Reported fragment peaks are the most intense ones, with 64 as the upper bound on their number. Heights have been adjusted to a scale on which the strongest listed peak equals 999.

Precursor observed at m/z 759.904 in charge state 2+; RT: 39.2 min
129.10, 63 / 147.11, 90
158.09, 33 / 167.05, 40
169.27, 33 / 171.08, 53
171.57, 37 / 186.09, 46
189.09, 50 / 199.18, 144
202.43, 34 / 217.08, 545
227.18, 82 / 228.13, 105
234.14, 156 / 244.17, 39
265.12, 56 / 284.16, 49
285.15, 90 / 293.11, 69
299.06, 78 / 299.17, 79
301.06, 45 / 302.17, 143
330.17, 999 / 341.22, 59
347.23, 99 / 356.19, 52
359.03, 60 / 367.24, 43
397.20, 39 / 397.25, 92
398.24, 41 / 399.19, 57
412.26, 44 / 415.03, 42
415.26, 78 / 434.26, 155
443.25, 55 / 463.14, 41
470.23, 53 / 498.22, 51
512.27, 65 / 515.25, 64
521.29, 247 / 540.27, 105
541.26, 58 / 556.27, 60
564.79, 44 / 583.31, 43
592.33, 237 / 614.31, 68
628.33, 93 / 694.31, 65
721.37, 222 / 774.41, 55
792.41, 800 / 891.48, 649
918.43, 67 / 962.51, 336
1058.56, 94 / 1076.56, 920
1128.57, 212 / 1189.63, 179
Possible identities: {"TDLINAVAEASSLSK": "99%"}
Mods: none; Calculated mass: 1517.7937 Da; Share of listed intensity explained: 79%; Bond coverage: 13 of 14; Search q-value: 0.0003; Precursor neutral mass: 1517.793 Da
Assigned peaks: 147.11: y1 | 234.14: y2 | 347.23: y3 | 434.26: y4 | 521.29: y5 | 592.33: y6 | 721.37: y7 | 792.41: y8 | 891.48: y9 | 962.51: y10 | 1076.56: y11 | 1189.63: y12 | 217.08: b2 | 330.17: b3 | 443.25: b4 | 628.33: b6 | 129.10: y1-18 | 1058.56: y11-18 | 540.27: b5-17 | 189.09: a2 | 302.17: a3 | 415.26: a4 | 158.09: internal NA-28 | 186.09: internal NA | 199.18: internal LI-28 | 227.18: internal LI | 228.13: internal IN | 285.15: internal NAV | 299.17: internal INA | 341.22: internal LIN | 356.19: internal NAVA | 398.24: internal INAV

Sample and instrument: enzyme=trypsin. Acquired on Q Exactive HF with HCD.